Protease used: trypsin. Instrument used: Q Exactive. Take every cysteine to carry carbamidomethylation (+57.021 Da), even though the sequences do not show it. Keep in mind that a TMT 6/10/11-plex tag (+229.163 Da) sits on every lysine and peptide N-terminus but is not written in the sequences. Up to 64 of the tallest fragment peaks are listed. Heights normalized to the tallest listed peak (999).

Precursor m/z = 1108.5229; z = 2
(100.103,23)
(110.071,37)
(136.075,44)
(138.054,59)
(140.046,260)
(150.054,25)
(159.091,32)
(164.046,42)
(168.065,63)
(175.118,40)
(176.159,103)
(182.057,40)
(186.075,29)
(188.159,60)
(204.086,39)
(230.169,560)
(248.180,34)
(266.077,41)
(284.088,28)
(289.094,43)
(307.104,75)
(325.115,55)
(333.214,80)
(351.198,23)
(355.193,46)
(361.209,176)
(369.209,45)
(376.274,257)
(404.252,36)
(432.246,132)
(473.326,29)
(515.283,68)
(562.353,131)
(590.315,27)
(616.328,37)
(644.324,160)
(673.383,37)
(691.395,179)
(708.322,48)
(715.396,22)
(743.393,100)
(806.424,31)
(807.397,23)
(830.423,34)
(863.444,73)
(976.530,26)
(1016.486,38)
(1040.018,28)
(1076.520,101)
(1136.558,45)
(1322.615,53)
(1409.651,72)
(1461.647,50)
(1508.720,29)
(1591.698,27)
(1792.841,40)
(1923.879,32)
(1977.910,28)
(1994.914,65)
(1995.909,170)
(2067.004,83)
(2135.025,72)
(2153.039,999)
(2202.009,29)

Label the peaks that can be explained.
| m/z | ion |
|---|---|
| 376.274 | y1+ +K |
| 562.353 | y2+ +W |
| 691.395 | y3+ +E |
| 806.424 | y4+ +D |
| 863.444 | y5+ +G |
| 976.530 | y6+ +L |
| 1136.558 | y7+ +C |
| 1322.615 | y9+ +GE |
| 1409.651 | y10+ +S |
| 1508.720 | y11+ +V |
| 361.209 | b1+ +M |
| 432.246 | b2+ +A |
| 708.322 | b4+ +M(+15.99)E |
| 807.397 | b5+ +V |
| 673.383 | y3-H2O+ |
| 515.283 | b3-CH4SO+ |
| 644.324 | b4-CH4SO+ |
| 743.393 | b5-CH4SO+ |
| 830.423 | b6-CH4SO+ |
| 1016.486 | b8-CH4SO+ |
| 1461.647 | b12-CH4SO+ |
| 333.214 | a1+ |
| 404.252 | a2+ |
| 1076.520 | parent-CH4SO++ |
| 159.091 | immonium W |
| 230.169 | intact tag |

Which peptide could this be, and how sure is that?
1) MAM(+15.99)EVSGECLGDEWK (0.99)

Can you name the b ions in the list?
b1, b2, b4 and b5.

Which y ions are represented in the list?
y1, y2, y3, y4, y5, y6, y7, y9, y10 and y11.